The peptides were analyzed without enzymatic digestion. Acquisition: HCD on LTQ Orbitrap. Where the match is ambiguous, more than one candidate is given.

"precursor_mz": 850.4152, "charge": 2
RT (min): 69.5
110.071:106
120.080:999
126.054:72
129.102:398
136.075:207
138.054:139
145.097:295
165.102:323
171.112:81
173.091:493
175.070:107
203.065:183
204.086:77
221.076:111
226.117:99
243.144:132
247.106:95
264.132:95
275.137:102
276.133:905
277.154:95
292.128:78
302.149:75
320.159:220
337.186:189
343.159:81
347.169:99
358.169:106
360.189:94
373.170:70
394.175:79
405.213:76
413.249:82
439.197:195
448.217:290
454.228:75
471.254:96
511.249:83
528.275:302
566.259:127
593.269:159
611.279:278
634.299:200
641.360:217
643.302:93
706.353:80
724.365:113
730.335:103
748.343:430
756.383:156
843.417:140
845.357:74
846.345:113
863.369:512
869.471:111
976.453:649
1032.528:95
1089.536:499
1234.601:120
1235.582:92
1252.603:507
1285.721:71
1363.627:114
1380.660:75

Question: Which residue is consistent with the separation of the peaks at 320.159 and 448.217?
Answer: The interval measures 128.058 and matches glutamine (Q), residue mass 128.059.

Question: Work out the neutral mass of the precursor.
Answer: 1698.816 Da [(m/z − 1.00728) × 2].

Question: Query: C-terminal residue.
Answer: Aspartate (D).

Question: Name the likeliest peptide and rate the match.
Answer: TAFQYIIDNKGIDSD [0.99]

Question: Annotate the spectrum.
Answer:
F immonium 120.080
Y immonium 136.075
a2 145.097
internal GI 171.112
b2 173.091
y2-18 203.065
y2 221.076
internal NK 243.144
internal QY-28 264.132
internal FQ 276.133
internal YI 277.154
internal QY 292.128
b3-18 302.149
b3 320.159
internal IDN 343.159
internal AFQ 347.169
internal DNK 358.169
internal GIDS 373.170
internal QYI 405.213
internal NKGI 413.249
internal FQY 439.197
b4 448.217
internal IDNK 471.254
b5-18 593.269
b5 611.279
y6 634.299
b6-18 706.353
b6 724.365
y7-18 730.335
y7 748.343
y8-18 845.357
y8-17 846.345
y8 863.369
y9 976.453
y10 1089.536
b11-17 1234.601
y11-17 1235.582
y11 1252.603
y12-17 1363.627
y12 1380.660

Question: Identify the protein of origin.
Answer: Cathepsin S (CTSS, P25774), residues 187 to 201.